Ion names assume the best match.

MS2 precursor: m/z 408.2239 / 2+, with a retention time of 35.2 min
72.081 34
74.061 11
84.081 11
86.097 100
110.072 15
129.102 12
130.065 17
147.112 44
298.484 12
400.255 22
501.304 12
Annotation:
147.112,y1
400.255,y4
501.304,y5
129.102,y1-H2O
72.081,imm V
74.061,imm T
84.081,imm K-NH3
ID: QWTPGVK (confident, 99%)
PTMs: none
Molecular formula: C38H58N10O10
Monoisotopic mass: 814.4337 Da
Precursor mass error: -0.6 ppm
Bond coverage: 3 of 6
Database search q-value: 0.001
Precursor neutral mass: 814.433 Da
Order not fixed by the main ion series: Q1-W2, P4-V6

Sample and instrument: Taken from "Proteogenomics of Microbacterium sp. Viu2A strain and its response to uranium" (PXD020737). The sample was prepared from Microbacterium sp. Recorded for this sample: strain: Viu2A. The peptides come from proteins digested with trypsin. Tandem mass spectra were obtained on Q Exactive HF.